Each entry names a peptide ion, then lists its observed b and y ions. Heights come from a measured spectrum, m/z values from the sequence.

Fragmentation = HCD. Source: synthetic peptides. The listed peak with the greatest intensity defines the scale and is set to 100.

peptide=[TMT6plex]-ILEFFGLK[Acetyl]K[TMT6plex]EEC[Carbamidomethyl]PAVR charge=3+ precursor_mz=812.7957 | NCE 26
175.119	94	y(1)
343.254	100	b(1)
442.277	28	y(4)
456.338	37	b(2)
585.381	34	b(3)
602.308	79	y(5)
609.329	17	y(8) 2+
694.382	30	y(9) 2+
731.350	35	y(6)
732.449	17	b(4)
750.924	11	y(10) 2+
779.435	40	y(11) 2+
852.969	24	y(12) 2+
853.518	95	b(10) 2+
860.393	25	y(7)
879.518	11	b(5)
918.040	83	b(11) 2+
926.503	40	y(13) 2+
991.024	38	y(14) 2+
998.055	55	b(12) 2+
1047.566	84	y(15) 2+
1082.100	19	b(14) 2+
1131.634	55	b(15) 2+

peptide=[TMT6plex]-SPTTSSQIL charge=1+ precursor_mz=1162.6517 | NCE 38
132.102	1	y(1)
245.186	1	y(2)
317.202	100	b(1)
414.255	3	b(2)
515.303	31	b(3)
616.350	30	b(4)
703.382	30	b(5)
790.414	27	b(6)
846.457	4	y(8)
918.473	39	b(7)
1031.557	8	b(8)

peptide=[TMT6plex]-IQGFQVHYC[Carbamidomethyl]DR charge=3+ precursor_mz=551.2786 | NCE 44
175.119	66	y(1)
290.146	8	y(2)
343.254	49	b(1)
375.653	17	y(5) 2+
450.177	25	y(3)
471.313	51	b(2)
528.334	100	b(3)
613.240	55	y(4)
675.403	37	b(4)
750.299	26	y(5)
803.461	25	b(5)
849.367	8	y(6)
902.530	3	b(6)
977.426	2	y(7)
1181.516	1	y(9)

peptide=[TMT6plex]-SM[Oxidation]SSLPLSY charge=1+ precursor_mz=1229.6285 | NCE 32
269.113	3	y(2)
317.202	12	b(1)
464.238	9	b(2)
479.250	19	y(4)
551.270	10	b(3)
592.334	5	y(5)
638.302	79	b(4)
751.386	100	b(5)
848.439	5	b(6)
961.523	19	b(7)
1048.555	12	b(8)

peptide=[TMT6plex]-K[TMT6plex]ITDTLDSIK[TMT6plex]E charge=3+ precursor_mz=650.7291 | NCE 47
148.060	2	y(1)
294.218	33	b(1) 2+
350.760	14	b(2) 2+
401.284	13	b(3) 2+
458.797	100	b(4) 2+
505.318	44	y(2)
509.321	15	b(5) 2+
565.863	3	b(6) 2+
587.428	29	b(1)
618.402	8	y(3)
623.376	25	b(7) 2+
666.892	3	b(8) 2+
700.512	5	b(2)
705.434	21	y(4)
820.461	8	y(5)
916.587	18	b(4)
933.545	2	y(6)
1017.634	2	b(5)
1034.593	2	y(7)
1245.745	7	b(7)
1332.777	2	b(8)

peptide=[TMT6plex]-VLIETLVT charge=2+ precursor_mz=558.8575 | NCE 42
120.066	7	y(1)
219.134	8	y(2)
329.239	32	b(1)
442.323	68	b(2)
555.407	64	b(3)
684.449	100	b(4)
785.497	85	b(5)
898.581	7	b(6)

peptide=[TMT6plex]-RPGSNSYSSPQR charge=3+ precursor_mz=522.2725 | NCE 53
175.119	100	y(1)
200.619	7	y(3) 2+
244.135	7	y(4) 2+
270.676	5	b(3) 2+
303.178	8	y(2)
314.192	6	b(4) 2+
371.214	17	b(5) 2+
386.271	9	b(1)
400.230	34	y(3)
414.730	31	b(6) 2+
487.262	22	y(4)
496.262	16	b(7) 2+
539.778	14	b(8) 2+
574.294	42	y(5)
737.358	8	y(6)
741.421	8	b(5)
828.453	9	b(6)

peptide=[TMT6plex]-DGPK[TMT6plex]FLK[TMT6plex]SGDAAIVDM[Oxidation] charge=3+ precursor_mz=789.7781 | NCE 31
166.053	59	y(1)
281.080	100	y(2)
345.197	45	b(1)
380.149	27	y(3)
402.219	6	b(2)
428.768	6	b(4) 2+
502.302	6	b(5) 2+
558.845	6	b(6) 2+
737.473	10	b(7) 2+
809.500	4	b(9) 2+
867.014	37	b(10) 2+
902.532	27	b(11) 2+
938.051	71	b(12) 2+
994.593	47	b(13) 2+
1012.069	6	y(15) 2+
1044.127	18	b(14) 2+
1101.641	12	b(15) 2+

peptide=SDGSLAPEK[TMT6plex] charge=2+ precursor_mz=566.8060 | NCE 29
203.066	1	b(2)
260.088	3	b(3)
337.208	3	y(4) 2+
347.120	5	b(4)
376.276	6	y(1)
460.204	4	b(5)
505.318	2	y(2)
531.241	6	b(6)
602.371	100	y(3)
673.408	28	y(4)
786.492	4	y(5)